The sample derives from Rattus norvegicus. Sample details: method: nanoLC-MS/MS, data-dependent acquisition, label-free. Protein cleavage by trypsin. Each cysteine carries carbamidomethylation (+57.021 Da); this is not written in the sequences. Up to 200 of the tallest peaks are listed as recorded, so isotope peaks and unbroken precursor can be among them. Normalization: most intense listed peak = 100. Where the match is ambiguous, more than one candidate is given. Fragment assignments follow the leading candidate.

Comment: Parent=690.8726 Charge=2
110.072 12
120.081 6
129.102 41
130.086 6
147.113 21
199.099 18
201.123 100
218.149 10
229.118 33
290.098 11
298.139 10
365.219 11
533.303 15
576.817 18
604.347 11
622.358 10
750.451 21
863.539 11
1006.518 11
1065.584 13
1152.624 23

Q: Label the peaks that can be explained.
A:
147.113	y1+
218.149	y2+
365.219	y3+
622.358	y5+
750.451	y6+
863.539	y7+
1065.584	y9+
533.303	y9++
1152.624	y10+
576.817	y10++
229.118	b2+
129.102	y1-H2O+
130.086	y1-NH3+
604.347	y5-H2O+
298.139	b3-H2O+
201.123	a2+
290.098	int SSD
120.081	F immonium

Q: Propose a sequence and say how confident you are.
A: DLSSDIKEKFAK
Chance of being right: 99%

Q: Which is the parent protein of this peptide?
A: Major urinary protein (P02761), residues 144 to 155 (not unique: other genes encoding it, 12).

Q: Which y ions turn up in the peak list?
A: y1, y2, y3, y5, y6, y7, y9 and y10.